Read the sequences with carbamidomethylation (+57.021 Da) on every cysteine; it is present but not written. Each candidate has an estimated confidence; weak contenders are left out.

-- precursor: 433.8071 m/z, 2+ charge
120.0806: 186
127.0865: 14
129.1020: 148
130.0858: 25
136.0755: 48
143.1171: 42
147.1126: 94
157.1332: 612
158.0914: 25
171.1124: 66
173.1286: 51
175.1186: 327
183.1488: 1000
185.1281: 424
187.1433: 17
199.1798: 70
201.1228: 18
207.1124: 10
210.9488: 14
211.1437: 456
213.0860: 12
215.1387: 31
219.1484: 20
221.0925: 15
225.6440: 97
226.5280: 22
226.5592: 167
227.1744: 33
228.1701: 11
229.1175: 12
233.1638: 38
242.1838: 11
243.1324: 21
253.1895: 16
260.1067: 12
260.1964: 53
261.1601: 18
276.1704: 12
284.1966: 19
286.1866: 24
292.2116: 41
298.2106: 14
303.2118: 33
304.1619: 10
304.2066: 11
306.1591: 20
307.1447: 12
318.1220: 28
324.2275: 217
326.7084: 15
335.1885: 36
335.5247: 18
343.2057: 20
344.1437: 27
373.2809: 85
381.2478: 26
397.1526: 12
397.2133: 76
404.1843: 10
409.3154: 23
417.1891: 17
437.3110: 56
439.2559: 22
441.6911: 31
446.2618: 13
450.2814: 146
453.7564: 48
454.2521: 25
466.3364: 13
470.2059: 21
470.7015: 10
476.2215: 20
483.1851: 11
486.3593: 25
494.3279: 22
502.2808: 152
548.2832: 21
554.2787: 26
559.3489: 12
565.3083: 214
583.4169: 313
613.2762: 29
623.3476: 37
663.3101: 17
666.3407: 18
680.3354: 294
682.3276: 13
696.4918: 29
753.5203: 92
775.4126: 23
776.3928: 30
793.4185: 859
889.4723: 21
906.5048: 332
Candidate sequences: {"LGIPILLK": 0.90}
PTMs: none
Monoisotopic mass: 865.6001 Da
Cleavages seen: 7 of 7
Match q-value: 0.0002
Protein: Thioredoxin reductase (Ferpe_0870, H9UBU1)
Protein positions: 203-210
Observed mass: 865.600 Da
Matched peaks:
147.1126  y1
260.1964  y2
373.2809  y3
486.3593  y4
583.4169  y5
292.2116  y5++
696.4918  y6
753.5203  y7
171.1124  b2
284.1966  b3
381.2478  b4
494.3279  b5
129.1020  y1-H2O
130.0858  y1-NH3
242.1838  y2-H2O
143.1171  a2
466.3364  a5

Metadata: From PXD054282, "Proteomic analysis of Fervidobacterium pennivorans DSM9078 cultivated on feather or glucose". The biological source of the sample is Fervidobacterium pennivorans DSM 9078. Proteolysis was carried out with trypsin. Acquisition instrument: Orbitrap Exploris 480.